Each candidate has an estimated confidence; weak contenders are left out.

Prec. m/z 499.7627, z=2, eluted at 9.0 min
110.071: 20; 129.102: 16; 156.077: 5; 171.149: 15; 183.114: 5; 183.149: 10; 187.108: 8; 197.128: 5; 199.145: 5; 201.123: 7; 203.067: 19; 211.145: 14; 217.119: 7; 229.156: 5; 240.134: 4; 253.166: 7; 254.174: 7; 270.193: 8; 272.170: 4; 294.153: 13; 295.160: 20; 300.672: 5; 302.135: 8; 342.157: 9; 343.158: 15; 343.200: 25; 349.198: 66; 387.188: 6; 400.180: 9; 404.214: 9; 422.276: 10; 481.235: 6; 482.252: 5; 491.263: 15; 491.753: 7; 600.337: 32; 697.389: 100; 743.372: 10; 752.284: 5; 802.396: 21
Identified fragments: y3+ +KQE 404.214, y5+ +PV 600.337, y5++ 300.672, y6+ +P 697.389, y6++ 349.198, b2+ +SD 203.067, b3+ +V 302.135, y3-NH3+ 387.188, VP internal 197.128, PPVK internal 422.276
Call: SDVPPVKQE, strong
PTMs: none | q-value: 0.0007 | Measured neutral mass: 997.511 Da

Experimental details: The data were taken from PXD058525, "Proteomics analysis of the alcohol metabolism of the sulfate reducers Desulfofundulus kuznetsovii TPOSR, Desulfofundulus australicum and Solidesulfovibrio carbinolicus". Sample details: organism: Desulfofundulus kuznetsovii; strain: TPOSR; material: cells; genotype: wild type; treatment: electron donor: butanol; dose: 5 mM; medium: sulfate basal medium with cobalt and vitamin B12; time: mid-exponential phase; setting: 55 °C. Digestion of the proteins employed trypsin. Instrument: Orbitrap Exploris 480 (fragmentation by HCD).